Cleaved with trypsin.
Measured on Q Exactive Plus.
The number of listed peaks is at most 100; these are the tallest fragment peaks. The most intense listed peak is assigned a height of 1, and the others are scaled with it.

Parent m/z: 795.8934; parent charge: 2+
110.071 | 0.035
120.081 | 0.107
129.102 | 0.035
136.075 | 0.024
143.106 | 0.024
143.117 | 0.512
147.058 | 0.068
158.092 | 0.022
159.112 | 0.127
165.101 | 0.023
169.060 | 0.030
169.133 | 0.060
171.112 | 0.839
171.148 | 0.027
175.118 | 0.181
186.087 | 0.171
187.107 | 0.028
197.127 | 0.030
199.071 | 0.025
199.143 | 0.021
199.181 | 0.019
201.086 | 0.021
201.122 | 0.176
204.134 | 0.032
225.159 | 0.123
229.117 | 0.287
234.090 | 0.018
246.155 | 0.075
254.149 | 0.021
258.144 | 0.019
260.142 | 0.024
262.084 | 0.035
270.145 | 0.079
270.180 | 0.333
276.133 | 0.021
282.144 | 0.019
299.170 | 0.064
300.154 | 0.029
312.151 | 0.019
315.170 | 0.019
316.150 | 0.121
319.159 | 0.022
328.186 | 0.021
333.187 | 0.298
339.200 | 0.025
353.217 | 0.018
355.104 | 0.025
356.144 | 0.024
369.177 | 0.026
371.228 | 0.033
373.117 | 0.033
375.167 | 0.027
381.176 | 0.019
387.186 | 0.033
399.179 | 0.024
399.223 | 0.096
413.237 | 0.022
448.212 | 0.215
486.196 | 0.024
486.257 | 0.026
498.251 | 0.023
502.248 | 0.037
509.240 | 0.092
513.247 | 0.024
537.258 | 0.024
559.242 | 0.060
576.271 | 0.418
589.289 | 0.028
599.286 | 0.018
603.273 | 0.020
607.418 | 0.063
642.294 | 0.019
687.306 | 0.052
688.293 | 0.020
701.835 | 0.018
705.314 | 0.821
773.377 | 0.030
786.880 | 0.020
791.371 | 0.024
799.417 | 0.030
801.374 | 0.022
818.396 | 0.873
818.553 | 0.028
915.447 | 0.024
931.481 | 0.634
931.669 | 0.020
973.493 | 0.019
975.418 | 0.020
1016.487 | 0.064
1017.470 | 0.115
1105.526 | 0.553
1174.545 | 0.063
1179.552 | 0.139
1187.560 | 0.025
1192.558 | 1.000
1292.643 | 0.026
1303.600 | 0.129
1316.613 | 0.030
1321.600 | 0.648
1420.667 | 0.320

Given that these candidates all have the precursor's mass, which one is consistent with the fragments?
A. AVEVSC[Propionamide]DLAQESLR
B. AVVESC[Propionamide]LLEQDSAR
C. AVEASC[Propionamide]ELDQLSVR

Best fit: B

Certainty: probable, 90%
Interpreted peaks: 143.117: a2, 158.092: y1-NH3, 171.112: b2, 171.148: int. VV-CO, 175.118: y1, 199.143: int. VV, 201.122: int. VE-CO, 229.117: int. VE, 234.090: int. SC[Propionamide]-CO, 246.155: y2, 262.084: int. SC[Propionamide], 270.180: b3, 316.150: int. VES, 328.186: int. VVE, 333.187: y3, 371.228: a4, 375.167: int. SC[Propionamide]L, 399.223: b4, 448.212: y4, 486.257: b5, 559.242: y5-NH3, 576.271: y5, 642.294: b6-H2O, 687.306: y6-H2O, 688.293: y6-NH3, 701.835: y12-H2O++, 705.314: y6, 773.377: b7, 786.880: parent-H2O++, 801.374: y7-NH3, 818.396: y7, 931.481: y8, 1105.526: y9, 1174.545: y10-H2O, 1192.558: y10, 1303.600: y11-H2O, 1321.600: y11, 1420.667: y12